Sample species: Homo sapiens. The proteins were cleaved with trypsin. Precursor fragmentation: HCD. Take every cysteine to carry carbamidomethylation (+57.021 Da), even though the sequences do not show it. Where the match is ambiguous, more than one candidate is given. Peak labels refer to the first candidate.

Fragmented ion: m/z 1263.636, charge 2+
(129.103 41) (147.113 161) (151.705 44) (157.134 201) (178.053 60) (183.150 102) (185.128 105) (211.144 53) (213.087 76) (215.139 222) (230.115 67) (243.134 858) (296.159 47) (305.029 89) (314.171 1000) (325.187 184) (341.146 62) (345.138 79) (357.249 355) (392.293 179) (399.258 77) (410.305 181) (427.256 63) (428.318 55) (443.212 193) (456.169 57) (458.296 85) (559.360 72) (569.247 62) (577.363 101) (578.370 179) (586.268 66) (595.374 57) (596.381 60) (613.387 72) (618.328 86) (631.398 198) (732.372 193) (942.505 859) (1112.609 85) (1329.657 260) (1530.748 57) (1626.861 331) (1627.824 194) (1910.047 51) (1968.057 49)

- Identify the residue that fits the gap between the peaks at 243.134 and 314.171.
  That is a gap of 71.037, so it matches alanine (A) (residue mass 71.037).

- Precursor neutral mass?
  2525.257 Da; that is (m/z − 1.00728) times 2.

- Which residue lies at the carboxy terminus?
  Lysine (K)

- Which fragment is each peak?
  b3 = 314.171; y8 = 942.505; b2 = 243.134; y3 = 357.249; y12 = 1329.657; a2 = 215.139; AI-CO internal = 157.134; EAIE internal = 443.212; y6 = 732.372; PLN internal = 325.187; y1 = 147.113; AI internal = 185.128; LP-CO internal = 183.150; y5 = 618.328; y4 = 458.296; y10 = 1112.609; TQD internal = 345.138; a4 = 399.258; DP internal = 213.087; TQ internal = 230.115; PLNCT internal = 586.268; b4 = 427.256; QDP internal = 341.146; LP internal = 211.144; b3-H2O = 296.159; y1-H2O = 129.103

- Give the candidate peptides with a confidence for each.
  LEAIETQDPSLGCGLPLNCTPIK - 0.99

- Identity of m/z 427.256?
  Identity of m/z 427.256: b4 - the first 4 residues (LEAI), charge 1+.

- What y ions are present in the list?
  y1, y3, y4, y5, y6, y8, y10 and y12.

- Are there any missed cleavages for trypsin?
  Missed cleavages: none.